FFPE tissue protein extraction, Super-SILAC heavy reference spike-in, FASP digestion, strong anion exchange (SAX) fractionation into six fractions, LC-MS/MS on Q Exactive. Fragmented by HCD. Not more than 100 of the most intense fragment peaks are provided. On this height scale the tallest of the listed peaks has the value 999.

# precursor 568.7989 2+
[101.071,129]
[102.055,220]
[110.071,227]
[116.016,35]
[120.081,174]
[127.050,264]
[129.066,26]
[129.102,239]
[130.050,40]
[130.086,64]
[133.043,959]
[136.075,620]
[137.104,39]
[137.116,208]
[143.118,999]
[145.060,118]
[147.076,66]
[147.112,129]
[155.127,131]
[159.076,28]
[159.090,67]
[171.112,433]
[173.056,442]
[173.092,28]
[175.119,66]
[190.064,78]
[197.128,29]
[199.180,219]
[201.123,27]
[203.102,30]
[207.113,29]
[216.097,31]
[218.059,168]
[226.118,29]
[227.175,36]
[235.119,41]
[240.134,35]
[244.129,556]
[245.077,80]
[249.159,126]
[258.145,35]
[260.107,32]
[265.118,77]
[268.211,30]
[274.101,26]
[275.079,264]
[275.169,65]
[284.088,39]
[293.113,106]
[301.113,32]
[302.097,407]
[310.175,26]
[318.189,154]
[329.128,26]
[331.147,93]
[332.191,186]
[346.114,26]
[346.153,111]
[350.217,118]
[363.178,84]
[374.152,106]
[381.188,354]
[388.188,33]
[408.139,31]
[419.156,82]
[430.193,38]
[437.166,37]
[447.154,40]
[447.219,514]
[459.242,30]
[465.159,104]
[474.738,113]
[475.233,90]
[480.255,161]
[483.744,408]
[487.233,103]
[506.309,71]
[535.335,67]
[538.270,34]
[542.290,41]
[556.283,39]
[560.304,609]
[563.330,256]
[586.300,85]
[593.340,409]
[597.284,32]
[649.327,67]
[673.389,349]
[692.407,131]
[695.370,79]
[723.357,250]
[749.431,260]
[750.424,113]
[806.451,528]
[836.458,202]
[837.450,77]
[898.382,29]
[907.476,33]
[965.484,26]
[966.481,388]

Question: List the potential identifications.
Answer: {"AVC[Carbamidomethyl]GGVLVHPQ": "99%"}

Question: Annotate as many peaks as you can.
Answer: y(1) 147.076, y(2) 244.129, y(3) 381.188, y(4) 480.255, y(5) 593.340, y(6) 692.407, y(7) 749.431, y(8) 806.451, y(9) 966.481, y(9)^2+ 483.744, b(2) 171.112, b(3) 331.147, y(1)-H2O 129.066, y(1)-NH3 130.050, y(2)-H2O 226.118, y(3)-H2O 363.178, y(9)-NH3^2+ 475.233, a(2) 143.118, internal C[Carbamidomethyl]GG 275.079, internal LVH 350.217, internal VC[Carbamidomethyl]GG 374.152, Imm-Q 101.071, Imm-H 110.071, Imm-C(cam) 133.043

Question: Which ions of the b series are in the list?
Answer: b2 and b3.